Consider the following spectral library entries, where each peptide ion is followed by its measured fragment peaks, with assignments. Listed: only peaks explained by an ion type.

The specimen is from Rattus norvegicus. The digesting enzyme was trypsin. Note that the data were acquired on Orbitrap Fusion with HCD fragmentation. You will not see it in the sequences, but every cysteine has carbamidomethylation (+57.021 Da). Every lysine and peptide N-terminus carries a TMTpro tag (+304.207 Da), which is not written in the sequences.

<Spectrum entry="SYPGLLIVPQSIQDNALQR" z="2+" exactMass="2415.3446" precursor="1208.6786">
<mass_to_charge>155.081 158.092 175.119 226.118 268.165 286.150 303.177 305.214 313.150 364.251 381.250 392.246 416.262 431.228 494.334 527.315 537.299 555.309 584.315 593.401 601.341 669.321 709.383 716.368 794.472 822.468 844.426 907.557 935.551 957.508 1044.541 1048.635 1049.638 1147.703 1269.653 1270.656 1368.721 1481.809 1482.808 1594.886 1845.034 1862.045</mass_to_charge>
<ab>6.1 3.2 17.8 5.9 11.8 5.4 4.1 14.9 5.4 11.6 13.2 100.0 3.2 3.3 10.0 36.4 18.6 77.0 9.1 7.1 74.6 5.3 15.8 5.4 19.0 35.9 4.4 3.8 41.1 3.7 6.4 23.2 23.7 18.6 60.7 72.0 14.4 8.5 13.6 4.6 3.6 8.3</ab>
<ion>"int PG" "y1-NH3" "y1" "int PQ" "int PGL" "y2-NH3" "y2" "tag ion" "int PQS" "a1" "int PGLL" "b1" "y3" "int YPGL" "int PGLLI" "a2" "b2-H2O" "b2" "y5-NH3" "int PGLLIV" "y5" "int PQSIQD" "b4" "y6" "a5" "b5" "y7" "a6" "b6" "y8" "y9" "b7" "b7 M+1" "b8" "y11" "y11 M+1" "y12" "y13" "y13 M+1" "y14" "y17-NH3" "y17"</ion>
</Spectrum>
Reliability: 99%